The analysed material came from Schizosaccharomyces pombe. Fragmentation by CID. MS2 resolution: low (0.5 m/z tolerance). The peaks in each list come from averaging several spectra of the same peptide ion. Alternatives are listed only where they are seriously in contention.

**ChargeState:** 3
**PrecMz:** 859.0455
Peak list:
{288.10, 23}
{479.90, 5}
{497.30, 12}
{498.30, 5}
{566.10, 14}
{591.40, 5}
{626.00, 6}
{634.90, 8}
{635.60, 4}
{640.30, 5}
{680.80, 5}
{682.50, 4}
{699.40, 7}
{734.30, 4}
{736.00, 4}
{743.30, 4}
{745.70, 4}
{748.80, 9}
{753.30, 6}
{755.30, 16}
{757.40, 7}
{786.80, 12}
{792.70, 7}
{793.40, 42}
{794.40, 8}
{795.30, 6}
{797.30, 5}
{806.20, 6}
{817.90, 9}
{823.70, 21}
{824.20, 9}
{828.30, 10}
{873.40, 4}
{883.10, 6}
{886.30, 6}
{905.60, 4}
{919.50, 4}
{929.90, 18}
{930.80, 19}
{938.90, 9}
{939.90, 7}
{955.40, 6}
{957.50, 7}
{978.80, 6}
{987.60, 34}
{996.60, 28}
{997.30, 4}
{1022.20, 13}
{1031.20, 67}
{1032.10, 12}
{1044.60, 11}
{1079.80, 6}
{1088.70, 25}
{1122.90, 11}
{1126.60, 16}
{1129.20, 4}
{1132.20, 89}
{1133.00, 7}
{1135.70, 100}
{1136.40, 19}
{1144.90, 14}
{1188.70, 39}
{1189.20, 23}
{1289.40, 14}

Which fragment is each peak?
288.10: y2 +LR | 566.10: y4 +YD | 957.50: y7 +YLD | 1044.60: y8 +S | 634.90: y10++ +SH | 793.40: y13++ +TTD | 886.30: y14++ +W | 929.90: y15++ +S | 987.60: y16++ +D | 1031.20: y17++ +S | 1088.70: y18++ +D | 1132.20: y19++ +S | 755.30: y19+++ | 1188.70: y20++ +I | 1144.90: b20++ | 1122.90: y19-H2O++ | 497.30: b5-H2O | 1289.40: b12-H2O | 938.90: b17-H2O++ | 996.60: b18-H2O++ | 1135.70: b20-H2O++ | 498.30: b5-H2O isotope

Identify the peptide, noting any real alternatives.
* QAISDSDSWTTDSHSYLDYDLR [confident]

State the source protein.
Alpha-amylase 1 (aah1, O74922), residues 397 to 418.

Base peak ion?
m/z 1135.70 is identified as b20-H2O++, representing the first 20 residues (QAISDSDSWTTDSHSYLDYD), charge 2+ after loss of water.

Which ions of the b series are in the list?
b20.

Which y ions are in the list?
y2, y4, y7, y8, y10, y13, y14, y15, y16, y17, y18, y19 and y20.